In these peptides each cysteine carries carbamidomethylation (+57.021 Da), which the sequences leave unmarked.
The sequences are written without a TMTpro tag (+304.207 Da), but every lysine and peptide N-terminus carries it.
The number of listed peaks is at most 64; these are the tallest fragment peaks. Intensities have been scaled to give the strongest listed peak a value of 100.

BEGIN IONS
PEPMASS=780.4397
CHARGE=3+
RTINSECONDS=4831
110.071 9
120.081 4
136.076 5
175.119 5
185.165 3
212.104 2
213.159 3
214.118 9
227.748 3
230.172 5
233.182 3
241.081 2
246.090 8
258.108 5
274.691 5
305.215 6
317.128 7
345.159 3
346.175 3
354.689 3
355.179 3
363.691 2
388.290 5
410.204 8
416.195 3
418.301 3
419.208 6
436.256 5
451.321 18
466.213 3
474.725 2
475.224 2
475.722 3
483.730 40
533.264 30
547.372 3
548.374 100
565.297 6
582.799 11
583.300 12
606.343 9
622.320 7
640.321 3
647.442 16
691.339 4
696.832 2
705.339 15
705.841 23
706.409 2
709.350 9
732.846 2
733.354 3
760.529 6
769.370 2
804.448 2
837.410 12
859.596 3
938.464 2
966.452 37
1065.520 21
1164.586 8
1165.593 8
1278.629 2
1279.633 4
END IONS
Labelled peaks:
451.321 → y1
548.374 → y2
274.691 → y2(2+)
647.442 → y3
760.529 → y4
859.596 → y5
436.256 → b1
565.297 → b2
622.320 → b3
709.350 → b4
837.410 → b5
966.452 → b6
1065.520 → b7
1164.586 → b8
1278.629 → b9
691.339 → b4-H2O
938.464 → a6
185.165 → internal-VI-CO
213.159 → internal-VI
214.118 → internal-VN
246.090 → internal-NM
258.108 → internal-QE
317.128 → internal-NMA
345.159 → internal-VNM
416.195 → internal-VNMA
305.215 → cleaved tag
1165.593 → b8 M+1
Leading candidate: MEGSQEVVNMAVIVPK - 0.99
Modified residues: only the fixed ones | Elemental formula: C90[13C]14H177N21[15N]4O30S2 | Theoretical neutral mass: 2338.2886 Da | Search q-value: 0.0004 | Protein: WD repeat and FYVE domain-containing protein 2 (WDFY2, Q96P53) | Position in protein: 20-35 | Precursor neutral mass: 2338.297 Da | Order not shown by the fragments: M10-A11

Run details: Organism(s): Homo sapiens. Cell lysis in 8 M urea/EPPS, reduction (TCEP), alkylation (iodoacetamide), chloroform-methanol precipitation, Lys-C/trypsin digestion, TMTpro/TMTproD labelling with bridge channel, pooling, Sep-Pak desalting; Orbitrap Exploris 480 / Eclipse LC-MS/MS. Sample conditions: material: cells. The digestion used trypsin. Spectra were acquired by HCD fragmentation.